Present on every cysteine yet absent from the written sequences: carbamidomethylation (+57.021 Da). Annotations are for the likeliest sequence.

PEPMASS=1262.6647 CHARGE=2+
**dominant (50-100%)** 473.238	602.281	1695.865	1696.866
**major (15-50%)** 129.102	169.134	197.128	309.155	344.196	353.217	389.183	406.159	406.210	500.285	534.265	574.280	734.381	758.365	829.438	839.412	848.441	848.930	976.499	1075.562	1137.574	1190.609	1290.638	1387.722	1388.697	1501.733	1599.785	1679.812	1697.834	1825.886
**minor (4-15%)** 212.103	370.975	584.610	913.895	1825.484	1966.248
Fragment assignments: 406.210 [y3 +QMK]; 534.265 [y4 +Q]; 734.381 [y6 +SL]; 976.499 [y8 +EI]; 1075.562 [y9 +V]; 1290.638 [y11 +TN]; 1387.722 [y12 +P]; 1501.733 [y13 +N]; 1695.865 [y15 +PP]; 848.441 [y15++]; 829.438 [b7]; 1137.574 [b10 +PPN]; 839.412 [b15++]; 129.102 [y1-H2O]; 389.183 [y3-NH3]; 309.155 [internal-PPN]; 344.196 [internal-PVF]; 406.159 [internal-FEE]; 473.238 [internal-PVFE]; 602.281 [internal-PVFEE]; 1696.866 [y15 iso1]
Ranked matches: {"VKPVFEEPPNPTNVEISLQQMK": "probable, 90%"}
Modified residues: none
Chemical formula: C113H182N28O35S
Matched intensity: 66%
Bonds covered: 10 of 21
Organism: Homo sapiens
Observed mass: 2523.315 Da

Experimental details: Material from Homo sapiens was analysed. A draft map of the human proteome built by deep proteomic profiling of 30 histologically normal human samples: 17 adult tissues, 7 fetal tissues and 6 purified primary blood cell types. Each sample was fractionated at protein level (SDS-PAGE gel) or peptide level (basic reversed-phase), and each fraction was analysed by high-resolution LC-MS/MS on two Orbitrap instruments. The sample: clinical group: histologically normal; time: adult; material: retina; extract: basic reversed-phase peptide fractionation; method: basic reversed-phase fractionation, LTQ Orbitrap Elite; fraction: 14. Digestion enzyme: trypsin. The experiment used HCD for fragmentation.